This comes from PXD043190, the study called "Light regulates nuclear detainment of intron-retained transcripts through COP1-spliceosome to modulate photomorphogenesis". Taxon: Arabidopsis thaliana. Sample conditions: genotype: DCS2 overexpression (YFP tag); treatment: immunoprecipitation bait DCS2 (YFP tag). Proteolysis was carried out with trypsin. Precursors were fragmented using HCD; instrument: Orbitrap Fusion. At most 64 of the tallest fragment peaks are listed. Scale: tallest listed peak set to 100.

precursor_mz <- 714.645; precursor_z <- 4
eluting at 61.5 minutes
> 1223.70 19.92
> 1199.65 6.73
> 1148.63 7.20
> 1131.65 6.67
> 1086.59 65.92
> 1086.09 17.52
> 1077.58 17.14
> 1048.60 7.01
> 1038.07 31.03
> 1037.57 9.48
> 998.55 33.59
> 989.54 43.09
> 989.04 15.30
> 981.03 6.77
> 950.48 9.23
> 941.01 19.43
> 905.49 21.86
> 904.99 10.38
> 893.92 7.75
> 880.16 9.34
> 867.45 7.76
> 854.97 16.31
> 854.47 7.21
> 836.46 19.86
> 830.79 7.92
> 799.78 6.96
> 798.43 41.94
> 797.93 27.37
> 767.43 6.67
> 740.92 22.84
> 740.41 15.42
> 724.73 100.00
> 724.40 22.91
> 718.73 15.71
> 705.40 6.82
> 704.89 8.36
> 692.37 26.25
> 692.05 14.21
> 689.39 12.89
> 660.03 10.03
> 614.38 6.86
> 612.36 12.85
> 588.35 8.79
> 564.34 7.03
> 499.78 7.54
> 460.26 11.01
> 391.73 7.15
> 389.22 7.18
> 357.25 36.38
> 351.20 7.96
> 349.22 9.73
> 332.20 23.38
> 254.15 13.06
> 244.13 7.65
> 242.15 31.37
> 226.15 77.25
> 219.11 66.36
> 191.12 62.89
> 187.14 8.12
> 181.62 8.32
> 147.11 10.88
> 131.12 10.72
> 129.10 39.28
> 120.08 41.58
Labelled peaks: 147.11 y1 +K; 357.25 y3 +PL; 614.38 y5 +KE; 998.55 y9; 499.78 y9^2; 1223.70 y11 +PK; 612.36 y11^2; 704.89 y13^2 +NA; 740.41 y14^2 +A; 797.93 y15^2 +D; 854.47 y16^2 +I; 904.99 y17^2 +T; 989.04 y19^2 +PA; 1037.57 y20^2 +P; 692.05 y20^3; 1086.09 y21^2 +P; 219.11 b2 +AF; 332.20 b3 +L; 460.26 b4 +Q; 391.73 b7^2 +PKP; 1148.63 b11; 724.40 b14^2 +IDA; 129.10 y1-H2O; 1077.58 y21-NH3^2; 191.12 a2; 389.22 FLQ internal; 588.35 PKPPPA internal; 120.08 Imm-F; 692.37 y20^3 M+1; 740.92 y14^2 M+1; 798.43 y15^2 M+1; 905.49 y17^2 M+1
Best candidate: AFLQPKPPPATIDANAPKPTGEKEPLK
Match probability: 0.99
Mods: none | Theoretical neutral mass: 2854.5593 Da | Bond coverage: 16 of 26 | Precursor neutral mass: 2854.551 Da | Specificity: one end was not made by the enzyme